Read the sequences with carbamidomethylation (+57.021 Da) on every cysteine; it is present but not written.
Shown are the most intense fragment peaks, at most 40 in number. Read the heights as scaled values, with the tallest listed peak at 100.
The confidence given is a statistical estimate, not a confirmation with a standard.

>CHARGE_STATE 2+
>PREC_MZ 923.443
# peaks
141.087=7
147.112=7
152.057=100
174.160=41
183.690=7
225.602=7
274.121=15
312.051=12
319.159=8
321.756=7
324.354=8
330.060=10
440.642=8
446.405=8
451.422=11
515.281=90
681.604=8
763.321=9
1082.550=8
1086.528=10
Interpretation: ICSWNVDNLTQPVDGK (90%)
Elemental formula: C79H124N22O27S
Calculated monoisotopic mass: 1844.8727 Da
Intensity explained: 34%
Cleavages seen: 5 of 15
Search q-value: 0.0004
Ions assigned:
147.112  y1
274.121  b2
319.159  y3
515.281  y5
1086.528  y10

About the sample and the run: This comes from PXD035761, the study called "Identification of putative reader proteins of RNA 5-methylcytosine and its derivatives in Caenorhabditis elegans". Species sampled: Caenorhabditis elegans. The sample: material: whole worm lysate, RNA bait pulldown; time: gravid adult; medium: NGM plates with E. coli HB101. Protease for the digest: trypsin. Data acquired on Q Exactive. Fragment peaks have been charge-reduced to 1+ wherever their charge could be determined.